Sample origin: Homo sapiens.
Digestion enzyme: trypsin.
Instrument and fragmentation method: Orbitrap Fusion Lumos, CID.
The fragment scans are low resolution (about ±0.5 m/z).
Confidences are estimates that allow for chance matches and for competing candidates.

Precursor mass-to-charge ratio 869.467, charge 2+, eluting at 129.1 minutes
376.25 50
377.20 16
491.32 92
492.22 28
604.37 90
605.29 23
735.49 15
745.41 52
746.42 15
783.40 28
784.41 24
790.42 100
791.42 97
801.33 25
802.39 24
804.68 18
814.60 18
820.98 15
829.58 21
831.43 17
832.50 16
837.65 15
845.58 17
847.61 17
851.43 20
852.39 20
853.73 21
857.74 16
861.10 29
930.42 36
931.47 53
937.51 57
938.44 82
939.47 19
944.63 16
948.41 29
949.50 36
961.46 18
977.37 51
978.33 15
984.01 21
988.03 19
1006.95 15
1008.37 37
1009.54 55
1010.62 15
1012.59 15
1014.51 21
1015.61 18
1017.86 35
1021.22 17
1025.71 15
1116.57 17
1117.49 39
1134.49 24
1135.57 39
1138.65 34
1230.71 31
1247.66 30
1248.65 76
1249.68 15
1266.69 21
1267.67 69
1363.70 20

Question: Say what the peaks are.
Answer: 376.25 y(1) +K[+229.1629] | 491.32 y(2) +D | 604.37 y(3) +I | 790.42 y(4) +W | 937.51 y(5) +F | 1008.37 y(6) +A | 1266.69 y(8) +EE | 801.33 b(8) | 948.41 b(9) +F | 1134.49 b(10) +W | 1247.66 b(11) +I | 783.40 b(8)-18 | 930.42 b(9)-18 | 1116.57 b(10)-18 | 377.20 y(1) isotope | 492.22 y(2) isotope | 605.29 y(3) isotope

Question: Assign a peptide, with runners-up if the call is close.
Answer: TGTLVEEAFWIDK[+229.1629] [0.99]

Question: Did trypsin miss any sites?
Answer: None.

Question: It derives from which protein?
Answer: Apoptotic chromatin condensation inducer in the nucleus (ACIN1, Q9UKV3), residues 1035 to 1047.